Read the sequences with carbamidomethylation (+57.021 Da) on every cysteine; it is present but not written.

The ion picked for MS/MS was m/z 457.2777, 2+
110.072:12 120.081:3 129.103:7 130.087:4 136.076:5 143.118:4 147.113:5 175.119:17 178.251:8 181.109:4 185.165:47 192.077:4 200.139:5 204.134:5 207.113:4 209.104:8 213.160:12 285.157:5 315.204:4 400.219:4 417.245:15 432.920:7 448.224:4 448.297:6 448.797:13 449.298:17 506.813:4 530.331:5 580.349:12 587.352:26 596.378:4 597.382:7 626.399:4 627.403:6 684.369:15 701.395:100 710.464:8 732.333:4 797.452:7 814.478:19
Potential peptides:
  VLNGILER	99%
Theoretical neutral mass: 912.5393 Da | Error: +1.7 ppm | Intensity explained: 61% | Backbone bonds with an ion: 6 of 7 | Stretches of unproven order: L6-E7
Peak annotations: {"175.119": "y1", "185.165": "a2", "213.160": "b2", "285.157": "internal-LNG", "400.219": "y3-NH3", "417.245": "y3", "530.331": "y4", "587.352": "y5", "684.369": "y6-NH3", "701.395": "y6", "797.452": "y7-NH3", "814.478": "y7"}

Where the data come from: The material is from Moorella thermoacetica ATCC 39073. Recorded for this sample: strain: ATCC 39073. The peptides come from proteins digested with trypsin. Setup: Orbitrap Fusion Lumos, HCD.